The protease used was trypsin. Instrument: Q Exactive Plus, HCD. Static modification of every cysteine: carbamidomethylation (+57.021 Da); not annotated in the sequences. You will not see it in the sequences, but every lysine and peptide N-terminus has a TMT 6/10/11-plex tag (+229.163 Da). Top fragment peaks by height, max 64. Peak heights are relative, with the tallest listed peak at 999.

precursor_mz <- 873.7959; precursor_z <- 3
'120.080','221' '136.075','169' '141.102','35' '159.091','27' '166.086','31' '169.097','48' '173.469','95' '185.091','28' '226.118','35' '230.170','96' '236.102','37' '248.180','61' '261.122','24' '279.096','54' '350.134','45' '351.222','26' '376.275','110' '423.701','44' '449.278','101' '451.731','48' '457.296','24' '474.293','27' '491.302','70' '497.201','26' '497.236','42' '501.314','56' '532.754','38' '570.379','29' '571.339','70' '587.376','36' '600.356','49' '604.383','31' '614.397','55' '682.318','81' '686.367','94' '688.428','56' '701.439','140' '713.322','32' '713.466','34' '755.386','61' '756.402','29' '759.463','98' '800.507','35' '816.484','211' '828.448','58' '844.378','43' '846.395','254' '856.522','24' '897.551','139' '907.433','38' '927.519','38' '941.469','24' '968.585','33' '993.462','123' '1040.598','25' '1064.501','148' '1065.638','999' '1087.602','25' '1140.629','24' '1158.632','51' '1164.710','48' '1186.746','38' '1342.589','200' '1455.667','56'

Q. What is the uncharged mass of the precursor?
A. Multiplying (m/z − 1.00728) by 3 gives a neutral mass of 2618.366 Da.

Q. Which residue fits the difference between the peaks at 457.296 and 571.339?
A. With a residue mass of 114.043, asparagine (N) matches the gap of 114.043.

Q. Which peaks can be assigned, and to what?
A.
501.314,y(5)+
614.397,y(6)+ +L
713.466,y(7)+ +V
897.551,y(9)+ +PS
449.278,y(9)++
968.585,y(10)+ +A
1065.638,y(11)+ +P
1164.710,y(12)+ +V
457.296,b(2)+ +NL
571.339,b(3)+ +N
686.367,b(4)+ +N(deam)
846.395,b(5)+ +C
993.462,b(6)+ +F
1064.501,b(7)+ +A
1342.589,b(9)+ +YD
1455.667,b(10)+ +L
141.102,PA-CO internal
169.097,PA internal
185.091,PS internal
279.096,YD internal
350.134,AYD internal
497.201,FAYD internal
120.080,imm. F
136.075,imm. Y
230.170,whole tag

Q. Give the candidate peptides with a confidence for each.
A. NLNN(deam)CFAYDLVPAPSVLAAALR
ID confidence: high
Next best: nothing close

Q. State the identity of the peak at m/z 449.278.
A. Peak at m/z 449.278, assigned y(9)++: the last 9 residues (PSVLAAALR), charge 2+.

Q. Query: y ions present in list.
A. y5, y6, y7, y9, y10, y11 and y12.

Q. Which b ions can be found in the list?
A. b2, b3, b4, b5, b6, b7, b9 and b10.

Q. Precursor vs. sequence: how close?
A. The theoretical m/z is 873.7983, which gives an error of -2.7 ppm.